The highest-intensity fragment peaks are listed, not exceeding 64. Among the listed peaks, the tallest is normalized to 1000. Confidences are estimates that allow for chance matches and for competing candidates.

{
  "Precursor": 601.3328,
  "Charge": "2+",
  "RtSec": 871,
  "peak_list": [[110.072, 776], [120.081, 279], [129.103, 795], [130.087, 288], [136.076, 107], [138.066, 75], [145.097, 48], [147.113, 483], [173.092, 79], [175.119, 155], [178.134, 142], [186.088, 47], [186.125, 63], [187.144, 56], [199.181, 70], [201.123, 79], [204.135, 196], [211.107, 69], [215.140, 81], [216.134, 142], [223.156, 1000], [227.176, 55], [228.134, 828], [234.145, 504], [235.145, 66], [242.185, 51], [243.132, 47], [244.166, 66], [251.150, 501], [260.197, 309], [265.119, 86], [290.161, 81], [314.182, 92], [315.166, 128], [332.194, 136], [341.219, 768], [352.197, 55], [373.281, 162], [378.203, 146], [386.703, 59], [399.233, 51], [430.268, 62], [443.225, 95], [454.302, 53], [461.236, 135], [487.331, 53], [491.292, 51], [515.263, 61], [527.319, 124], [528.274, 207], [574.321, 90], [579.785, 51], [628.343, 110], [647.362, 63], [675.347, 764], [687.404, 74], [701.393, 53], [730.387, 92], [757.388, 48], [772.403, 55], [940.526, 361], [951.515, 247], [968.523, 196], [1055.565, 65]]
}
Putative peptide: RLEEFPPVSK
Confidence in the match: 99%
Runners-up: -
Mass error: +0.6 ppm
Intensity explained: 36%
Backbone bonds with an ion: 6 of 9
Observed mass: 1200.651 Da
Order not shown by the fragments: R1-E3, P7-V8
Explained peaks: imm F at 120.081 | y1-H2O at 129.103 | y1-NH3 at 130.087 | y1 at 147.113 | y2-H2O at 216.134 | y2 at 234.145 | b6++ at 386.703 | b3 at 399.233 | y4 at 430.268 | y5 at 527.319 | b4 at 528.274 | b5 at 675.347 | b6 at 772.403 | a8 at 940.526 | b8 at 968.523 | b9 at 1055.565

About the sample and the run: The sample was digested using trypsin. Measurements were performed with Q Exactive as the instrument.